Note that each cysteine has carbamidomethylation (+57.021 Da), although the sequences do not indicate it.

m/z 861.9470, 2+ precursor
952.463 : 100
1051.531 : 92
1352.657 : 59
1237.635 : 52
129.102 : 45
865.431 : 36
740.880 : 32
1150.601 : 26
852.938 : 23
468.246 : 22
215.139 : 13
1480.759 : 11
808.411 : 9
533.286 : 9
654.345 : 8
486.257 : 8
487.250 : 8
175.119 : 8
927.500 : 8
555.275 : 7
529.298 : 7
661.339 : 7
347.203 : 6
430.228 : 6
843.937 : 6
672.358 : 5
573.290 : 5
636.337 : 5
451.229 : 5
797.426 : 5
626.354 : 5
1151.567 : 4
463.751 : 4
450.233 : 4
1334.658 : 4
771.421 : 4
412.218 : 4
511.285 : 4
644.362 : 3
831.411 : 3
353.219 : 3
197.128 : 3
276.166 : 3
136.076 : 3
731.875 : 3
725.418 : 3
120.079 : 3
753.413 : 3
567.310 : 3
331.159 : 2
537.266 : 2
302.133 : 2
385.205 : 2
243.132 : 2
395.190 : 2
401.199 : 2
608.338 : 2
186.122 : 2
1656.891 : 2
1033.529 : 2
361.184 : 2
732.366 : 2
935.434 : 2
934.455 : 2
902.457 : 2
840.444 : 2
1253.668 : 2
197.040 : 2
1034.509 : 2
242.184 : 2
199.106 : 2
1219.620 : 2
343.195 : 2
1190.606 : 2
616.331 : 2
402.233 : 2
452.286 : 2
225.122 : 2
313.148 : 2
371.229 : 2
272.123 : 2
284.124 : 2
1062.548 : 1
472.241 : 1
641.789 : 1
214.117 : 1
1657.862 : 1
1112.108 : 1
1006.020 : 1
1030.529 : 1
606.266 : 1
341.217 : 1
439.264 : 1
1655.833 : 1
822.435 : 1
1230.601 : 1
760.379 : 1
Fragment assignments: immonium F 120.079 | y1 175.119 | a2 215.139 | b2-H2O 225.122 | int IK 242.184 | b2 243.132 | y2 276.166 | int DSV-H2O 284.124 | int DSV 302.133 | int KDS 331.159 | int VVSG 343.195 | y3 347.203 | b3-H2O 353.219 | b3 371.229 | int KDSV 430.228 | b4-H2O 468.246 | b4 486.257 | y4 533.286 | b5-H2O 555.275 | b5 573.290 | a6 644.362 | b6-H2O 654.345 | y5 661.339 | b6 672.358 | y13-H2O^2+ 731.875 | y13-NH3^2+ 732.366 | y13^2+ 740.880 | b7-H2O 753.413 | b7 771.421 | y14^2+ 797.426 | y6 808.411 | b8-H2O 840.444 | parent-H2O^2+ 852.938 | y7 865.431 | y8-H2O 934.455 | y8-NH3 935.434 | y8 952.463 | y9-H2O 1033.529 | y9-NH3 1034.509 | y9 1051.531 | b10 1062.548 | y10 1150.601 | b11 1190.606 | y11-H2O 1219.620 | y11 1237.635 | y12-H2O 1334.658 | y12 1352.657 | y13 1480.759
Assignment: EIKDSVVSGFQWATR (0.99)
Modified residues: none
Calculated mass: 1721.8737 Da
Precursor error: +3.3 ppm
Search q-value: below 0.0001
From protein: Elongation factor 2 (SMACR_00852, A0A8S9A7J5)
Species: Sordaria macrospora
Observed mass: 1721.879 Da
Cleavage: one end was not made by the enzyme
Stretches of unproven order: none

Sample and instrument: The sample originates from Sordaria macrospora. Recorded for this sample: strain: R19027 (wild type); genotype: wild type; genome: PRJNA391581; material: mycelium; time: 7 days; medium: BMM liquid medium; method: trypsin digestion, pH 8. Enzymatic digestion was performed using trypsin.